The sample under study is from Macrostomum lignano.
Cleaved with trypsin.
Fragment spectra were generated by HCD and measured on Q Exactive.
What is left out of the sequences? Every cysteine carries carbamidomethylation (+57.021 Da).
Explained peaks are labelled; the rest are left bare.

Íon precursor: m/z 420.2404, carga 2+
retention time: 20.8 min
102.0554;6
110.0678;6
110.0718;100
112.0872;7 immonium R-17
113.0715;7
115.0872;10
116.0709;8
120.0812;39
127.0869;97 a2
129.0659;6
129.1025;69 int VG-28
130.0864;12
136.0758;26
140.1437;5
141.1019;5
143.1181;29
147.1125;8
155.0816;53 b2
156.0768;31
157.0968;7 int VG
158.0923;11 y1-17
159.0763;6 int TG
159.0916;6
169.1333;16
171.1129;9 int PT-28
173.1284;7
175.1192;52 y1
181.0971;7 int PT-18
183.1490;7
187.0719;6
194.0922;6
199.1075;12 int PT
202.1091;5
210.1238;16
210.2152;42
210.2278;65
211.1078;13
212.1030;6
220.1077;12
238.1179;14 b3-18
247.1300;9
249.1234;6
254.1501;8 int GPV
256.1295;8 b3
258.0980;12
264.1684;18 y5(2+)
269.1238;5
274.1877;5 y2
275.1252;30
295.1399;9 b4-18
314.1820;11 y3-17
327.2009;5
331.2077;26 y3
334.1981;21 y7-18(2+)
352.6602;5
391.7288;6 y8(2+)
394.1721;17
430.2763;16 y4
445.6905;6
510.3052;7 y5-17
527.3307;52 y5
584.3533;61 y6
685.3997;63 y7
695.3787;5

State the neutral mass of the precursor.
It comes to 838.466 Da, via (m/z − 1.00728) × 2.

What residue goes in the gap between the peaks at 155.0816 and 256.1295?
They sit 101.0479 apart, and that matches threonine (T) (residue mass 101.0477).

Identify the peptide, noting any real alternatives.
GPTGPVGVR [99%]

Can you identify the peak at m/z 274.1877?
m/z 274.1877, ion y2, the last 2 residues (VR), charge 1+.

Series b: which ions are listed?
b2 and b3.

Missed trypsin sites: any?
None.